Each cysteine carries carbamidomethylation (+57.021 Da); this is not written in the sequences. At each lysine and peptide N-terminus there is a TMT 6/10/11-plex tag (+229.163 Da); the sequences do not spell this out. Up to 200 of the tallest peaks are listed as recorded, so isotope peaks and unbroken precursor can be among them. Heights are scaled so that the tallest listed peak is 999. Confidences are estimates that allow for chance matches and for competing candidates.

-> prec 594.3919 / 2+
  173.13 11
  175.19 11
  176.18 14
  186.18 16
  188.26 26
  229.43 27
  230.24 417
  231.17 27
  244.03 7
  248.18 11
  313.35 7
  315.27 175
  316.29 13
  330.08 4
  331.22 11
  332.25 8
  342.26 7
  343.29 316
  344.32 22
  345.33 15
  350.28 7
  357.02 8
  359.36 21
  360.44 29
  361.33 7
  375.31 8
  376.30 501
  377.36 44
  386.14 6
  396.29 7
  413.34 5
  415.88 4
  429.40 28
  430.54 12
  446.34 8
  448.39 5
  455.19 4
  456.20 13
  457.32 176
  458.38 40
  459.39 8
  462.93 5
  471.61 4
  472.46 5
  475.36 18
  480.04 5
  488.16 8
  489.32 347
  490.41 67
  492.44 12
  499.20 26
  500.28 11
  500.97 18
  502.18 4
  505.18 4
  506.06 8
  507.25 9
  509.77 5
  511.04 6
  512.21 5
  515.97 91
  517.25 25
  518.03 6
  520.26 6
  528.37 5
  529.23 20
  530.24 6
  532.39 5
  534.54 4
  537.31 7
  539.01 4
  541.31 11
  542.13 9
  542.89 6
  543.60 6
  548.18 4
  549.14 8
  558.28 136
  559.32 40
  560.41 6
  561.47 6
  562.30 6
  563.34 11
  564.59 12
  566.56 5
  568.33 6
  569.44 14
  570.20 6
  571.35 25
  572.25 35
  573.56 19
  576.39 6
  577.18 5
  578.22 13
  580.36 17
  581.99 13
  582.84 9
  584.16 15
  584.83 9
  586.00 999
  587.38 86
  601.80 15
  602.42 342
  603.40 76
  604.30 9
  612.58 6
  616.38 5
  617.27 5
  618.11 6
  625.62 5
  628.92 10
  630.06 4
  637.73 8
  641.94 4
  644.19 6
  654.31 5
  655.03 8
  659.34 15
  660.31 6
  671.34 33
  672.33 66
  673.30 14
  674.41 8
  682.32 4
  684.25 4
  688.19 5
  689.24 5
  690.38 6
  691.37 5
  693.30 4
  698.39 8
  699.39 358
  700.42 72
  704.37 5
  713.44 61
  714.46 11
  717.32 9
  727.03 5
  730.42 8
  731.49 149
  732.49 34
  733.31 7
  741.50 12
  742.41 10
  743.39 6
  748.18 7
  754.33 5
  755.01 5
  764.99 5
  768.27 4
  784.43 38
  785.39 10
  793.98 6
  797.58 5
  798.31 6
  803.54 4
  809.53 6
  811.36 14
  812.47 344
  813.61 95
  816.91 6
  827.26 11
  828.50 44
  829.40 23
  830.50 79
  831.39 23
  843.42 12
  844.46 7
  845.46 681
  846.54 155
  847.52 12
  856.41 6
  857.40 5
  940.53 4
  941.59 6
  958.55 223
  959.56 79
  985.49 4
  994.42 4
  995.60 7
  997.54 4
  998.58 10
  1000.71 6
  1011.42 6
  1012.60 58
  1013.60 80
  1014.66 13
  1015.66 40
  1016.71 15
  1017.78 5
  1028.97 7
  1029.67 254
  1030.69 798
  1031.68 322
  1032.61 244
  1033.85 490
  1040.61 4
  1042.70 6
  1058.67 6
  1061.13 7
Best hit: DLAGLLK
Posterior probability: 0.35
Runners-up: DIAGLLK [0.35]; LDAGLLK [0.10]
Precursor neutral mass: 1186.769 Da
Ion assignments for the first candidate: 376.30 y1 | 377.36 y1 13C | 489.32 y2 | 490.41 y2 13C | 529.23 b3 | 530.24 b3 13C | 558.28 a4 | 602.42 y3 | 603.40 y3 13C | 699.39 b5 | 700.42 b5 13C | 713.44 y5-NH3 | 714.46 y5-NH3 13C | 812.47 b6 | 813.61 b6 13C

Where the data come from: The sample was prepared from Homo sapiens. Recorded for this sample: material: cells (streptavidin-enriched proximity-labeled proteins); genotype: doxycycline-inducible AT1R-APEX overexpression; extract: biotin-streptavidin enrichment; method: TMT multiplexed labeling, Orbitrap. Protease used: trypsin. Peptides were fragmented with CID. Fragment masses are of low resolution, good to about 0.5 m/z.